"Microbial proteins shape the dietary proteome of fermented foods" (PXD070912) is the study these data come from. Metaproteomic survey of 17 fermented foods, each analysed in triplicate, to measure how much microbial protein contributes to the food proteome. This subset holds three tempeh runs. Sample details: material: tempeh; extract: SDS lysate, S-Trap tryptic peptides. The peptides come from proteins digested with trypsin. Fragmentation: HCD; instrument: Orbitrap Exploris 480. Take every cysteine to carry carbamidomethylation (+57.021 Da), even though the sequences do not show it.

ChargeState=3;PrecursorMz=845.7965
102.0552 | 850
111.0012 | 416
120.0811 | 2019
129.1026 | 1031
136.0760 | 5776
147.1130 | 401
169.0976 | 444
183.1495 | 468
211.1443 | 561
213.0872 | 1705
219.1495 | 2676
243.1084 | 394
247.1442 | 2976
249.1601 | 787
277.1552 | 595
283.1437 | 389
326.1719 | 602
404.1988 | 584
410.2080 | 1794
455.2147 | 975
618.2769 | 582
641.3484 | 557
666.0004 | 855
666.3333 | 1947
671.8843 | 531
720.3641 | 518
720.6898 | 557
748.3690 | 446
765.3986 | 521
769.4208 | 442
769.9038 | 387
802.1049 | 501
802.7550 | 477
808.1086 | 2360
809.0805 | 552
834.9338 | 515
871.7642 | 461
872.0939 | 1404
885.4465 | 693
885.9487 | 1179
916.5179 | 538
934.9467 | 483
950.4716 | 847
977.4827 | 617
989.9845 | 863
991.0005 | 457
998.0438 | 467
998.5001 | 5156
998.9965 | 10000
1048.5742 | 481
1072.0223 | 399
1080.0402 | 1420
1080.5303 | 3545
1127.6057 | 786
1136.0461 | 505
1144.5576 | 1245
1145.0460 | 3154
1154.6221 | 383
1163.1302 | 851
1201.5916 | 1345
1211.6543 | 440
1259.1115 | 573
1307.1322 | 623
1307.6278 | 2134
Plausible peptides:
* IPAGTTYYLVNPHDHQNLKIIK: 90%
Elemental formula: C117H183N31O32
Theoretical neutral mass: 2534.3645 Da
Precursor error: +1.2 ppm
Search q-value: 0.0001
Neutral mass: 2534.368 Da
Marked peaks: y(1)-H2O (129.10); imm Y (136.08); y(1) (147.11); a(2) (183.15); b(2) (211.14); y(11)²⁺ (671.88); y(21)³⁺ (808.11); y(15)²⁺ (916.52); y(16)²⁺ (998.04); y(17)²⁺ (1048.57); y(19)²⁺ (1127.61); y(20)-NH3²⁺ (1154.62); y(20)²⁺ (1163.13); y(21)²⁺ (1211.65)